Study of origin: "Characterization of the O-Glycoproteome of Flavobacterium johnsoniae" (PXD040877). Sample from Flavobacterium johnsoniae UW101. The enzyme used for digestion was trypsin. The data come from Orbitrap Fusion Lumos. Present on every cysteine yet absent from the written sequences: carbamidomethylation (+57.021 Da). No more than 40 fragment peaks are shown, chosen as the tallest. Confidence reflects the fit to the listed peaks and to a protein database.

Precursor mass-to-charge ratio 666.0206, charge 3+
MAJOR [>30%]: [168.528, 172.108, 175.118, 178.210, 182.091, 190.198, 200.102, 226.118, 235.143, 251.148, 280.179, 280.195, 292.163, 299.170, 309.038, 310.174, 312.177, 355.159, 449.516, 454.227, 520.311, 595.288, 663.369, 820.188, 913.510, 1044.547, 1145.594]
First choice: QAVPQEVVTMHIE[+14.0157]PLYK
Estimated confidence: 90%
Elemental formula: C91H146N22O26S; Bond coverage: 8 of 16; Taxon: Flavobacterium johnsoniae; Observed mass: 1995.040 Da; Order not fixed by the main ion series: Q1-A2, P4-V8, H11-I12, P14-L15, Y16-K17
What each peak is:
* 172.108 = a2+
* 182.091 = b2-H2O+
* 200.102 = b2+
* 226.118 = int. PQ
* 251.148 = int. HI
* 292.163 = y2-H2O+
* 299.170 = b3+
* 310.174 = y2+
* 355.159 = int. PQE
* 454.227 = int. VPQE
* 520.311 = y4+
* 663.369 = y5+
* 913.510 = y7+
* 1044.547 = y8+
* 1145.594 = y9+